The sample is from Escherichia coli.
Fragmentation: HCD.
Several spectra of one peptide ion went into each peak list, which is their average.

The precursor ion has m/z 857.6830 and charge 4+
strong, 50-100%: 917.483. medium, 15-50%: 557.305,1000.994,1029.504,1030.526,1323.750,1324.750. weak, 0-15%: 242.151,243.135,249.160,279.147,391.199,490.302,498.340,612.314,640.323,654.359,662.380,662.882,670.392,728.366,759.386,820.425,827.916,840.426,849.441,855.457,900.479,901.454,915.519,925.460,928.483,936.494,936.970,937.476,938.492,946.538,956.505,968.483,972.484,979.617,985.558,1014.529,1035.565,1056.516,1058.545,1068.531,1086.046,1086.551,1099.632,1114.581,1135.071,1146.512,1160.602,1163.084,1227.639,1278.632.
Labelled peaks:
* 243.135 = y3(2+) +YFR
* 840.426 = y7
* 937.476 = y8 +P
* 827.916 = y14(2+)
* 901.454 = y15(2+) +F
* 936.970 = y16(2+) +A
* 972.484 = y17(2+) +A
* 1000.994 = y18(2+) +G
* 1029.504 = y19(2+) +G
* 1086.046 = y20(2+) +L
* 1163.084 = y22(2+) +GP
* 1227.639 = y23(2+) +E
* 498.340 = b5
* 1160.602 = b11
* 928.483 = y16-NH3(2+)
* 855.457 = b8-H2O
* 956.505 = b9-H2O
* 938.492 = y8 M+1
* 1086.551 = y20(2+) M+1
First choice: IVTALDIM[Oxidation]TEGPLGGAAFNNEFGRPALNGYFR [high]
Modifications: oxidation on M8 | Elemental formula: C154H235N41O46S | Intensity explained: 32% | Cleavages seen: 14 of 31 | Protein: Phosphoribosylformylglycinamidine synthase (purL, P15254) | Species: Escherichia coli | Residues whose order the peaks leave open: I1-L5, D6-T9, N19-R24, A26-G29, Y30-R32